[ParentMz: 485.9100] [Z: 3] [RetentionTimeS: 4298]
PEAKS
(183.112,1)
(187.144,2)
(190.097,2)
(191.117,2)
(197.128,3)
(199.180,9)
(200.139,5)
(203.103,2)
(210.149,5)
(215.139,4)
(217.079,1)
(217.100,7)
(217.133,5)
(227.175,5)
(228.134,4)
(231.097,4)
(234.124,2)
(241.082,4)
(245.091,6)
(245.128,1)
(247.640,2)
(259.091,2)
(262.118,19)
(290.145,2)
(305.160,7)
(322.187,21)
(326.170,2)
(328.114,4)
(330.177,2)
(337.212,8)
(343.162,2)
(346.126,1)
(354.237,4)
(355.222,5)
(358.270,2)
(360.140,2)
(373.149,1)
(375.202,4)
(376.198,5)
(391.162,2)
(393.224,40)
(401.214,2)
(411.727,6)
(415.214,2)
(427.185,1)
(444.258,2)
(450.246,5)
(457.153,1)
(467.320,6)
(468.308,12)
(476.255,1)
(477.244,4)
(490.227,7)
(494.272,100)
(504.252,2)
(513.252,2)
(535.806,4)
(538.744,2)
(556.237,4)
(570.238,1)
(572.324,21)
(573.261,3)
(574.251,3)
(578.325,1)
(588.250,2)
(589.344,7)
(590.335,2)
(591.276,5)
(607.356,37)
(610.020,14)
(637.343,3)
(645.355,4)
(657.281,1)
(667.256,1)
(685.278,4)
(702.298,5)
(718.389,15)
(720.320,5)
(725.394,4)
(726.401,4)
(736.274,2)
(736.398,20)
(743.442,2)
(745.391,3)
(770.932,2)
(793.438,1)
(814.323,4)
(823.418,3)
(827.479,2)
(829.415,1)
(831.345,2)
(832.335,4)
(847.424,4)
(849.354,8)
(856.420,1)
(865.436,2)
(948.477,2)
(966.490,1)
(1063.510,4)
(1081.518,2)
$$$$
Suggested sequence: FNLDTEELTAFR
Certainty: firm
PTMs: none; Elemental formula: C65H98N16O22; Monoisotopic mass: 1454.7042 Da; Matched intensity: 65%; Cleavages seen: 9 of 11; Protein: Integrin alpha-X (ITGAX, P20702); Protein positions: 20-31
Peak assignments: 187.144 -> internal-LT-CO, 197.128 -> internal-LT-H2O, 200.139 -> internal-NL-CO, 203.103 -> internal-TE-CO, 215.139 -> internal-LT, 228.134 -> internal-NL, 231.097 -> internal-TE, 234.124 -> a2, 241.082 -> internal-EE-H2O, 245.091 -> b2-NH3, 247.640 -> y4^2, 259.091 -> internal-EE, 262.118 -> b2, 305.160 -> y2-NH3, 322.187 -> y2, 328.114 -> internal-DTE-H2O, 343.162 -> internal-NLD, 346.126 -> internal-DTE, 360.140 -> internal-TEE, 375.202 -> b3, 376.198 -> y3-NH3, 393.224 -> y3, 477.244 -> y4-NH3, 490.227 -> b4, 494.272 -> y4, 573.261 -> b5-H2O, 574.251 -> b5-NH3, 589.344 -> y5-H2O, 590.335 -> y5-NH3, 591.276 -> b5, 607.356 -> y5, 718.389 -> y6-H2O, 720.320 -> b6, 736.398 -> y6, 831.345 -> b7-H2O, 832.335 -> b7-NH3, 847.424 -> y7-H2O, 849.354 -> b7, 865.436 -> y7, 948.477 -> y8-H2O, 966.490 -> y8, 1081.518 -> y9

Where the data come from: Species: Homo sapiens. Exosomes/extracellular vesicles isolated from AML blast culture supernatants; proteins digested and analysed by LC-MS/MS on a Q Exactive. Conditions of this sample: material: exosomes (extracellular vesicles) from AML blasts; clinical group: acute myeloid leukemia; method: LC-MS/MS, Q Exactive. Fragment ions were generated by HCD.